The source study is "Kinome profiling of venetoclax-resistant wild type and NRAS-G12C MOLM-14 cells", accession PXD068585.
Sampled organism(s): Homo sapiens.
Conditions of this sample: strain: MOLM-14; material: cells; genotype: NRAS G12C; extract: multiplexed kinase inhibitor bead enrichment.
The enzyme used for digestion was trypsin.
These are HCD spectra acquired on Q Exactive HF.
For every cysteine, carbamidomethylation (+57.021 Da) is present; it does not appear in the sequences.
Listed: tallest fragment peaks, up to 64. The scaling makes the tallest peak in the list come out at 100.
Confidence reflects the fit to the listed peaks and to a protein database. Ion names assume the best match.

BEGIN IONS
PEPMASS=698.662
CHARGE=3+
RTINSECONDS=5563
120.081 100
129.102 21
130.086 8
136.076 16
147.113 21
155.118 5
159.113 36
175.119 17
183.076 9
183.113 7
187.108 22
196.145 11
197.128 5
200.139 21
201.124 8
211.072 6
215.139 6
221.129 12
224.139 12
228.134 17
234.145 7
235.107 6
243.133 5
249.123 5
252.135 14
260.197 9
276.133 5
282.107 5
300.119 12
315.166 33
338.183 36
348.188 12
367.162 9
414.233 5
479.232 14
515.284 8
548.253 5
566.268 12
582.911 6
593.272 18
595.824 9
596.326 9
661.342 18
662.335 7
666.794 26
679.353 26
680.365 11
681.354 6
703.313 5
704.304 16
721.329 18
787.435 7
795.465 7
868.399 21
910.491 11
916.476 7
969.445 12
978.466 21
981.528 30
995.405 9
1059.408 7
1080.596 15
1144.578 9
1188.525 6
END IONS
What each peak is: 120.08 is F immonium, 129.10 is y1-H2O, 130.09 is y1-NH3, 147.11 is y1, 183.11 is SL-H2O internal, 200.14 is a2, 201.12 is SL internal, 221.13 is FT-CO internal, 228.13 is b2, 234.15 is y2, 249.12 is FT internal, 276.13 is FQ internal, 282.11 is PSD-H2O internal, 300.12 is PSD internal, 338.18 is HSL internal, 348.19 is y3, 479.23 is b4, 548.25 is b5-H2O, 566.27 is b5, 593.27 is y5, 661.34 is b6-H2O, 679.35 is b6, 703.31 is y6-H2O, 704.30 is y6-NH3, 721.33 is y6, 868.40 is y7, 969.45 is y8, 978.47 is b9
Likeliest peptide: NLNHSLPSDFTFQNMNSK (prob. 0.99)
Mods: none | Chemical formula: C90H136N26O30S | Theoretical neutral mass: 2092.9636 Da | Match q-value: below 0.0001 | From protein: Serine/threonine-protein kinase 38 (STK38, Q15208) | Position in protein: 248-265 | Observed mass: 2092.964 Da | Residues whose order the peaks leave open: N1-L2, N3-H4, P7-D9, N14-M15